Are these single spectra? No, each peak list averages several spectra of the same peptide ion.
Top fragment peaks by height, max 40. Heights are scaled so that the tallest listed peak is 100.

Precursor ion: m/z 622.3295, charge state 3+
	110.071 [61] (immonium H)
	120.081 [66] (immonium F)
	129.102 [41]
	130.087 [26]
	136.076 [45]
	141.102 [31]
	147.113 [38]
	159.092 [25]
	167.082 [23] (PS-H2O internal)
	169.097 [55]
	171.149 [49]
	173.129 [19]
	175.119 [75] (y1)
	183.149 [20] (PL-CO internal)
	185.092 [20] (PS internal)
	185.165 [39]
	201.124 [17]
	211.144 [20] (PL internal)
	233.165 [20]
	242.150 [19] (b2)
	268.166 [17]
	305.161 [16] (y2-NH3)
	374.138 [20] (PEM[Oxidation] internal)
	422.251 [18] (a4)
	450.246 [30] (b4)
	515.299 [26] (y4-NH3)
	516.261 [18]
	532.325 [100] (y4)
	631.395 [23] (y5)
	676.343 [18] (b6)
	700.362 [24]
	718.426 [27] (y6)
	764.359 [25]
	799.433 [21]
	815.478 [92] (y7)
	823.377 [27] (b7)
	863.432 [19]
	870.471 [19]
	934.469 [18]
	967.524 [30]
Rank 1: LQAHPEM[Oxidation]LNPSVPLFR (99%)
PTMs: oxidation on M7 | Monoisotopic mass: 1863.9665 Da | Cleavages seen: 9 of 15 | Protein match: Glyoxylate/hydroxypyruvate reductase A (ghrA, P75913) | Taxon: Escherichia coli

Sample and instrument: Biological source: Escherichia coli. Fragment ions were generated by HCD.